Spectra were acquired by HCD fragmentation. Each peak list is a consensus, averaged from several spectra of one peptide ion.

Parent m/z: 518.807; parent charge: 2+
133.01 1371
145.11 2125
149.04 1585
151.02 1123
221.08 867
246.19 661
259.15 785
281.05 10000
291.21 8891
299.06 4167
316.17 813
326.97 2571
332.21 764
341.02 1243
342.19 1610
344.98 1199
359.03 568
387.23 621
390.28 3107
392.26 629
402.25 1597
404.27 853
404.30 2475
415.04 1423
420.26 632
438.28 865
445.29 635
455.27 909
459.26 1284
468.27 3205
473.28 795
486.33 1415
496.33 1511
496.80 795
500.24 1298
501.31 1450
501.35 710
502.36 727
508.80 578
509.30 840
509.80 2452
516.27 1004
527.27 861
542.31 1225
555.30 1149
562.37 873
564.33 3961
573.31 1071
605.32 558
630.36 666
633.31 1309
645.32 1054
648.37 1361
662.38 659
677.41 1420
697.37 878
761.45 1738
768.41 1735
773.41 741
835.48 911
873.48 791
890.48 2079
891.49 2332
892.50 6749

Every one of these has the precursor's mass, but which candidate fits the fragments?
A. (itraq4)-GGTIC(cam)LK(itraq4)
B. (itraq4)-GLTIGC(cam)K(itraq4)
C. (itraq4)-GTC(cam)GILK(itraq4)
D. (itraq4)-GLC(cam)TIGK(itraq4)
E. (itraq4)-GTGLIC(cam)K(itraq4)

Which one? A, (itraq4)-GGTIC(cam)LK(itraq4).

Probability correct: 99%
Identified fragments: {"y1": 291.21, "y2": 404.30, "y3": 564.33, "y4": 677.41, "y6": 835.48, "b2": 259.15, "b4": 473.28, "b5": 633.31, "b3-18": 342.19, "b4-18": 455.27, "a3": 332.21, "a4": 445.29, "a5": 605.32, "precursor-18^2": 509.80, "whole tag": 145.11}